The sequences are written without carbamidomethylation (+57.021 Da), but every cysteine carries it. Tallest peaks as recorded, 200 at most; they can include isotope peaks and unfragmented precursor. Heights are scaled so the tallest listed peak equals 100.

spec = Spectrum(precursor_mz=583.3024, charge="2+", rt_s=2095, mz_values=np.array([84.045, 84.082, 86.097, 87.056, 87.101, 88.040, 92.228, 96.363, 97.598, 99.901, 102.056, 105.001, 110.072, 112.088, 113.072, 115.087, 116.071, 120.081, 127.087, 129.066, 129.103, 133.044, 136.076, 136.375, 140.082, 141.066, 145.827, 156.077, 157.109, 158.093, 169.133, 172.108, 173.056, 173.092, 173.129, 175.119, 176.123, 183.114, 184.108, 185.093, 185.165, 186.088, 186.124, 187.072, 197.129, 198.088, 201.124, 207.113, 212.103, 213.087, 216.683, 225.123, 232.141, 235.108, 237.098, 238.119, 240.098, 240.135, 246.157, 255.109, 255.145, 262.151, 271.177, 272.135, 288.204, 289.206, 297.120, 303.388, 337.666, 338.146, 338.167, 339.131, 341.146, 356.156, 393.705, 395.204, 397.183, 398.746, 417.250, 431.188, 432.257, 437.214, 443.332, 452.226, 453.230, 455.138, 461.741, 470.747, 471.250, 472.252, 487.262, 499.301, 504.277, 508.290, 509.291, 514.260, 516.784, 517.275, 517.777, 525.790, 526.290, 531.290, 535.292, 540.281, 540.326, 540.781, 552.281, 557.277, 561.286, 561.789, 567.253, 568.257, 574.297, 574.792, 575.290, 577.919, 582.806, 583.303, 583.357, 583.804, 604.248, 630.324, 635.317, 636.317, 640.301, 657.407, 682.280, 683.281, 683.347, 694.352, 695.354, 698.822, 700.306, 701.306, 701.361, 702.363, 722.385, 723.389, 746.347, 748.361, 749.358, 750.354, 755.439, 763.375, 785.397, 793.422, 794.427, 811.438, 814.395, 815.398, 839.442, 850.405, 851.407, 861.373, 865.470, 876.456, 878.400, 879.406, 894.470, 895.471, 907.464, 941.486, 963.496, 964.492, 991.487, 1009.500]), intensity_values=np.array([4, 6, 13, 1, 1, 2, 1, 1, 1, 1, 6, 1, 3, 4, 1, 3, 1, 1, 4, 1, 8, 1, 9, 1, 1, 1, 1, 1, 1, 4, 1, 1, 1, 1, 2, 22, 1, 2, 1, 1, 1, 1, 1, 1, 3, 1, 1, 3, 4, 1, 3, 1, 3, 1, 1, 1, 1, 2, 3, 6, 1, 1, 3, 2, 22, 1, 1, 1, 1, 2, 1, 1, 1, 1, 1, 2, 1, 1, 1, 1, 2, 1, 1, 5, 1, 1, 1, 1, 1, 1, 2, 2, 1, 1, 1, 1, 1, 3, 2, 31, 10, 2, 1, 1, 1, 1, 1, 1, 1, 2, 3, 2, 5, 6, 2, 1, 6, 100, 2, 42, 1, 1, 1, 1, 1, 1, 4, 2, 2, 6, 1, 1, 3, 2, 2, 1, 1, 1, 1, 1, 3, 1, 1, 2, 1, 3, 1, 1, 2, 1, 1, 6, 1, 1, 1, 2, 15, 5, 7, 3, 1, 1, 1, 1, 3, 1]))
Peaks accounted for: 84.045 (imm. E-H2O), 86.097 (imm. L/I), 87.056 (imm. N), 87.101 (imm. L/I 13C), 88.040 (a1), 102.056 (imm. E), 112.088 (imm. R-NH3), 136.076 (imm. Y), 157.109 (y1-H2O), 158.093 (y1-NH3), 173.129 (internal-TV-CO), 175.119 (y1), 176.123 (y1 13C), 183.114 (internal-TV-H2O), 201.124 (internal-TV), 255.109 (b2-NH3), 271.177 (y2-NH3), 272.135 (b2), 288.204 (y2), 289.206 (y2 13C), 356.156 (b3-NH3), 417.250 (y3), 431.188 (b7-NH3++), 514.260 (y4-NH3), 516.784 (y8-H2O++), 517.275 (y8-NH3++), 517.777 (y8-NH3++ 13C), 525.790 (y8++), 526.290 (y8++ 13C), 531.290 (y4), 574.297 (parent-H2O++), 574.792 (parent-NH3++), 575.290 (parent-NH3++ 13C), 583.303 (parent++), 583.804 (parent++ 13C), 635.317 (b5), 694.352 (y5), 695.354 (y5 13C), 749.358 (b6), 793.422 (y6), 794.427 (y6 13C), 850.405 (a7), 851.407 (a7 13C), 861.373 (b7-NH3), 876.456 (y7-H2O), 878.400 (b7), 879.406 (b7 13C), 894.470 (y7), 895.471 (y7 13C), 963.496 (a8), 964.492 (a8 13C), 991.487 (b8)
Hits:
1) DRTVYNELR - high
Modifications: none
Formula: C49H80N16O17
Calculated monoisotopic mass: 1164.5887 Da
Intensity explained: 70%
Neutral mass: 1164.590 Da
Residues the ladder does not order: none

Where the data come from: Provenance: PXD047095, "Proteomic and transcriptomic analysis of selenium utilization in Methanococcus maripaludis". The material is from Methanococcus maripaludis. Conditions of this sample: strain: JJ (DSM 2067); genome: CP026606; material: cells; medium: McSe medium. Protein digestion was performed with trypsin. Peptides were fragmented with HCD and the spectra were recorded on Q Exactive.